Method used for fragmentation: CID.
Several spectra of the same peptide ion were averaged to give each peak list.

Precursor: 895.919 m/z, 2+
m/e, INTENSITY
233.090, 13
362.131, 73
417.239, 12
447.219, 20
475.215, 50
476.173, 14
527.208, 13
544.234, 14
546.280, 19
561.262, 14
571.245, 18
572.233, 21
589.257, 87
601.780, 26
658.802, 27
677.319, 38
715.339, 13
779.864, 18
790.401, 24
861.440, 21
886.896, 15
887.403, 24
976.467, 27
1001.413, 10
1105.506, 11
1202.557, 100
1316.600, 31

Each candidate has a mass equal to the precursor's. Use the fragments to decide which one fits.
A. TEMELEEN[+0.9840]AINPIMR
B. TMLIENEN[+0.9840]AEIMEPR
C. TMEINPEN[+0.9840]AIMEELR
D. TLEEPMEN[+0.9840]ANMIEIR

Option C, TMEINPEN[+0.9840]AIMEELR. The counts of b and y ions that match are 2 for A, 2 for B, 18 for C and 1 for D.

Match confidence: confident
Fragment annotation: 417.24 -> y3 | 546.28 -> y4 | 677.32 -> y5 | 790.40 -> y6 | 861.44 -> y7 | 976.47 -> y8 | 1105.51 -> y9 | 1202.56 -> y10 | 601.78 -> y10(2+) | 1316.60 -> y11 | 658.80 -> y11(2+) | 715.34 -> y12(2+) | 779.86 -> y13(2+) | 233.09 -> b2 | 362.13 -> b3 | 475.22 -> b4 | 589.26 -> b5 | 1001.41 -> b9 | 571.25 -> b5-H2O | 572.23 -> b5-NH3 | 447.22 -> a4 | 561.26 -> a5 | 886.90 -> p-H2O(2+) | 887.40 -> p-H2O(2+) 13C